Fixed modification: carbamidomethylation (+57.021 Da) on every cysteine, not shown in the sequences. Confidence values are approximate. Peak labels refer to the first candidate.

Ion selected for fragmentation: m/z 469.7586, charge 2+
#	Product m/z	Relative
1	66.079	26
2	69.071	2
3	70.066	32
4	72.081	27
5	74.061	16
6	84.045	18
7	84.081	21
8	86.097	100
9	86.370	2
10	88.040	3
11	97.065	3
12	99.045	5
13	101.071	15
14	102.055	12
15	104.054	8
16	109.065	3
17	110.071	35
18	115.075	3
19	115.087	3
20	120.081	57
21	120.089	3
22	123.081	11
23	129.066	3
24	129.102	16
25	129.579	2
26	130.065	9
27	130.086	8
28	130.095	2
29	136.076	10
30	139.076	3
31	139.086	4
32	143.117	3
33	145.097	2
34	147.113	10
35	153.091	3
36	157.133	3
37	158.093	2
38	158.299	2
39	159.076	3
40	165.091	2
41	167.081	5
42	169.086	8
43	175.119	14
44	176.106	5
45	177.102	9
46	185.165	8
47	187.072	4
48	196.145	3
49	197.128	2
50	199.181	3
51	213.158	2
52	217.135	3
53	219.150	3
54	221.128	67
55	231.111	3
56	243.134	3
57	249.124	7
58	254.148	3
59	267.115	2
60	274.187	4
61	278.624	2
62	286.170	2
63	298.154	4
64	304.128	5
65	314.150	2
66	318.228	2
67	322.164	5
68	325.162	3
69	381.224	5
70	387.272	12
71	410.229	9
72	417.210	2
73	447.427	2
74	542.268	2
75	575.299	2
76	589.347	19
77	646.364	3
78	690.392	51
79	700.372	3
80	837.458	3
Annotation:
ion	m/z
L/I immonium	86.097
a2	221.128
F immonium	120.081
y5	690.392
V immonium	72.081
y4	589.347
a1	74.061
y1	175.119
y3	387.272
y6-H2O 2+	410.229
int LV-CO	185.165
b2	249.124
int TW[Oxidation]	304.128
y2	274.187
b2-H2O	231.111
y6	837.458
int LV	213.158
int TW[Oxidation]L	417.210
y1-NH3	158.093
Leading candidate: TFTW[Oxidation]LVR
Conf.: 90%
Mods: oxidation on W4; Formula: C45H67N11O11; Monoisotopic mass: 937.5022 Da; Error: +0.5 ppm; Cleavages seen: 6 of 6; Protein match: Unconventional myosin-Ic (Myo1c, Q9WTI7); Position in protein: 389-395; Organism: Mus musculus; Observed mass: 937.503 Da; Residues the ladder does not order: none

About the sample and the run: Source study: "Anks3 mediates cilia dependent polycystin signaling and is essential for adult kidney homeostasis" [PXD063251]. The sample was sourced from Mus musculus. Recorded for this sample: strain: Pkd1 flox/flox; Pax8rtTA; TetOCre; material: primary kidney cell culture; extract: anti-Anks3 immunoprecipitate, 75 kDa gel band. Proteolysis was carried out with trypsin. What were the spectra measured on? Q Exactive Plus.